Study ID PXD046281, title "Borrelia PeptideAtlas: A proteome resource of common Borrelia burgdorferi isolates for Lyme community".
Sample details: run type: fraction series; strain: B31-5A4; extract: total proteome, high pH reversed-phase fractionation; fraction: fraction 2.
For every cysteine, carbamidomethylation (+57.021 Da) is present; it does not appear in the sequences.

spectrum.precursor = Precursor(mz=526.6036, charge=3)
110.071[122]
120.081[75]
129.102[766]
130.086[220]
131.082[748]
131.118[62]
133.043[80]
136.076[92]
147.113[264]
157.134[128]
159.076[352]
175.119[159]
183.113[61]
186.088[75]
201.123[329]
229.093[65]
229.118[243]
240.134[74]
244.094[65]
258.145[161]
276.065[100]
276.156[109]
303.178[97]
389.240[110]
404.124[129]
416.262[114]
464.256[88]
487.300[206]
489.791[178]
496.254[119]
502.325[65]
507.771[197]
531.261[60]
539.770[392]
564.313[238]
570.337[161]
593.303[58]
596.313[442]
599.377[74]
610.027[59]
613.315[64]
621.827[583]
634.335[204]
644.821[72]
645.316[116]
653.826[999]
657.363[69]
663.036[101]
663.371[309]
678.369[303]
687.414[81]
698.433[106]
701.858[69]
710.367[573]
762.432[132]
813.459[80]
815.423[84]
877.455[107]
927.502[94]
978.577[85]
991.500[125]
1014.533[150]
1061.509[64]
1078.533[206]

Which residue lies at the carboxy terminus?
Arginine (R)

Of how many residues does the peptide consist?
A total of 14 residues.

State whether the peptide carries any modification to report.
Yes, the peptide is modified: oxidation on M10.

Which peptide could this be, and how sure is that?
SAIDLSNDKM(ox)ALQR - 99%

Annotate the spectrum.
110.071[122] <unassigned>
120.081[75] <unassigned>
129.102[766] <unassigned>
130.086[220] <unassigned>
131.082[748] <a2+>
131.118[62] <unassigned>
133.043[80] <unassigned>
136.076[92] <unassigned>
147.113[264] <unassigned>
157.134[128] <unassigned>
159.076[352] <b2+>
175.119[159] <y1+>
183.113[61] <internal LS-H2O>
186.088[75] <unassigned>
201.123[329] <internal LS>
229.093[65] <unassigned>
229.118[243] <internal ID>
240.134[74] <unassigned>
244.094[65] <unassigned>
258.145[161] <unassigned>
276.065[100] <unassigned>
276.156[109] <unassigned>
303.178[97] <y2+>
389.240[110] <unassigned>
404.124[129] <unassigned>
416.262[114] <y3+>
464.256[88] <y8-CH4SO++>
487.300[206] <y4+>
489.791[178] <unassigned>
496.254[119] <y8++>
502.325[65] <unassigned>
507.771[197] <y9-CH4SO++>
531.261[60] <y9-NH3++>
539.770[392] <y9++>
564.313[238] <y10-CH4SO++>
570.337[161] <y5-CH4SO+>
593.303[58] <unassigned>
596.313[442] <y10++>
599.377[74] <unassigned>
610.027[59] <unassigned>
613.315[64] <unassigned>
621.827[583] <y11-CH4SO++>
634.335[204] <y5+>
644.821[72] <y11-H2O++>
645.316[116] <y11-NH3++>
653.826[999] <y11++>
657.363[69] <unassigned>
663.036[101] <unassigned>
663.371[309] <unassigned>
678.369[303] <y12-CH4SO++>
687.414[81] <unassigned>
698.433[106] <y6-CH4SO+>
701.858[69] <y12-NH3++>
710.367[573] <y12++>
762.432[132] <y6+>
813.459[80] <y7-CH4SO+>
815.423[84] <unassigned>
877.455[107] <y7+>
927.502[94] <y8-CH4SO+>
978.577[85] <unassigned>
991.500[125] <y8+>
1014.533[150] <y9-CH4SO+>
1061.509[64] <y9-NH3+>
1078.533[206] <y9+>